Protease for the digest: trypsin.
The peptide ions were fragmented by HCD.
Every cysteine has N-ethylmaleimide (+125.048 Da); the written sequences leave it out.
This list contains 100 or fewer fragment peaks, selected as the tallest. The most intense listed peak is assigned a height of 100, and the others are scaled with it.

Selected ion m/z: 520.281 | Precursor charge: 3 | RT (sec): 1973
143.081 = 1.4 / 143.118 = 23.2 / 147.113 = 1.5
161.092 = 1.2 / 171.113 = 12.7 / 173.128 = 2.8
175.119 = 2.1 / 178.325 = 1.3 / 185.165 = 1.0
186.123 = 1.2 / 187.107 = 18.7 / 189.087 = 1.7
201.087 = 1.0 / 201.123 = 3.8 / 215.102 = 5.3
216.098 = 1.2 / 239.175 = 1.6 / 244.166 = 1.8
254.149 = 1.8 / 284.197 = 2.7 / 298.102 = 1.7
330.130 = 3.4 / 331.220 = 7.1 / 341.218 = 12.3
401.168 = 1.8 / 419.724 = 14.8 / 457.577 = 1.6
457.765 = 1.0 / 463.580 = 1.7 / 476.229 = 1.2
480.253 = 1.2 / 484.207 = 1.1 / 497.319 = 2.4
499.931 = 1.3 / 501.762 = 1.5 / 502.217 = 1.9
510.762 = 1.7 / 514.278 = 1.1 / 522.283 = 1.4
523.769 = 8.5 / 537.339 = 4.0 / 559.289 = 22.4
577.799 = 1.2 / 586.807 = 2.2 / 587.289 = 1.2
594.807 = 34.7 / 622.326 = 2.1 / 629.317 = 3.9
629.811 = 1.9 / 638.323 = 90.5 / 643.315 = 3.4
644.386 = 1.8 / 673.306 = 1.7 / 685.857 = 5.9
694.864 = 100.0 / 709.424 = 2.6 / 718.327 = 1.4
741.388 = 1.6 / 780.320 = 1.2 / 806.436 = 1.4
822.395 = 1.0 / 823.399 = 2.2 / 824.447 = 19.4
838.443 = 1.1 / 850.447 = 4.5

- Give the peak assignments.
  175.12,y1 +R
331.22,y2 +R
480.25,y9++
523.77,y10++ +S
559.29,y11++ +A
594.81,y12++ +A
638.32,y13++ +S
694.86,y14++ +L
463.58,y14+++
171.11,b2 +AV
284.20,b3 +L
587.29,y5-NH3
629.32,y13-H2O++
629.81,y13-NH3++
685.86,y14-H2O++
838.44,b10-H2O
143.12,a2
514.28,parent-H2O+++
143.08,internal AA
173.13,internal LS-CO
201.12,internal LS

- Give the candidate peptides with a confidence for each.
  AVLSAASNAAVASDRR (firm)